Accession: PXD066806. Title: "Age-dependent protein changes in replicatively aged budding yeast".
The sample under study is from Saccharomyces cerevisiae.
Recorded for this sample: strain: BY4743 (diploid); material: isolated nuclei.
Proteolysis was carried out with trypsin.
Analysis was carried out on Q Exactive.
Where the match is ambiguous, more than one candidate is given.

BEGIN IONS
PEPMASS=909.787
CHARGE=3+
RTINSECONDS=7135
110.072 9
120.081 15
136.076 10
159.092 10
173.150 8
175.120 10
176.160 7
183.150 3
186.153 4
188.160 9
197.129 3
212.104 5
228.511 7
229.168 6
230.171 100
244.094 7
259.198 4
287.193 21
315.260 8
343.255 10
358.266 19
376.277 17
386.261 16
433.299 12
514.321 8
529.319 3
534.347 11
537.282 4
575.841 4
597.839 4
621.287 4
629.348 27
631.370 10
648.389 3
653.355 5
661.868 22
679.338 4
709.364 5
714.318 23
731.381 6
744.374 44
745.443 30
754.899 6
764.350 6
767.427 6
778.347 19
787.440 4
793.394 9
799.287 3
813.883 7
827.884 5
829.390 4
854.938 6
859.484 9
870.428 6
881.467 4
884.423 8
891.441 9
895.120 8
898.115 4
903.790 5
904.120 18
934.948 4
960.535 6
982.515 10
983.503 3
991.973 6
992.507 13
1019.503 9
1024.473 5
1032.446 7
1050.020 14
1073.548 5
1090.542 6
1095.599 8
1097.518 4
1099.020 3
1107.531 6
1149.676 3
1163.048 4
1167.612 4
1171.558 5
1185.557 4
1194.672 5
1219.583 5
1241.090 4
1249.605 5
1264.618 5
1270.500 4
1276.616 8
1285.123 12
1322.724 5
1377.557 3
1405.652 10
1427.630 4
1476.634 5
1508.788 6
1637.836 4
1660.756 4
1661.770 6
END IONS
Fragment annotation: nothing assigned
Peptide candidates: unknown
Measured neutral mass: 2726.339 Da